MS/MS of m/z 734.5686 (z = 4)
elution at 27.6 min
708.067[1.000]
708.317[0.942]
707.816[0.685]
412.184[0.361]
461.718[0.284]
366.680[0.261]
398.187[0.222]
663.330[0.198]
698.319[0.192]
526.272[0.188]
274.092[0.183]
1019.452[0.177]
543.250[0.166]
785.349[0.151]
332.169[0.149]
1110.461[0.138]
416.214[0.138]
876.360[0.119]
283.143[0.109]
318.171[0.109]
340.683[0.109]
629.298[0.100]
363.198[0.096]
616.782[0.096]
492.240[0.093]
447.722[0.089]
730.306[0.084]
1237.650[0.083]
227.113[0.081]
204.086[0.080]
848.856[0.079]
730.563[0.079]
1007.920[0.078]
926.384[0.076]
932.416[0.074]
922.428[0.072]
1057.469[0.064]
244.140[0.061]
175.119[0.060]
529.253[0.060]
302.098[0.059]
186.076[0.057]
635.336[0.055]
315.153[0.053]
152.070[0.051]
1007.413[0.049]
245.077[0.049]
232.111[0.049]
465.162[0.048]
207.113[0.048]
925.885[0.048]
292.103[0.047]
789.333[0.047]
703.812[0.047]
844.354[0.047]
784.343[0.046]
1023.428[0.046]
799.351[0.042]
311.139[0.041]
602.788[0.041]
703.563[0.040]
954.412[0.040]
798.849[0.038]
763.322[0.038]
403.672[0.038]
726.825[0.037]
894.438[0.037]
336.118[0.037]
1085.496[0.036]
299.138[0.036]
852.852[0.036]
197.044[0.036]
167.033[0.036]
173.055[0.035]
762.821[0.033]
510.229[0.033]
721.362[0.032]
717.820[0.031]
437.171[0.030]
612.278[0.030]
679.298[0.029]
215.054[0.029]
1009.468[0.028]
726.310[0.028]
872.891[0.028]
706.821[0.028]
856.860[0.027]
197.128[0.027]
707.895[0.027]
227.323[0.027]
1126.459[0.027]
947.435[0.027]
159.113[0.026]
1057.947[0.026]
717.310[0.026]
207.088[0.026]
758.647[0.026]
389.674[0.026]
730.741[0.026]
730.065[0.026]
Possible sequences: unassigned
Neutral mass: 2934.245 Da

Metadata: The sample: material: plasma. enzyme=trypsin. Fragmentation was carried out by HCD.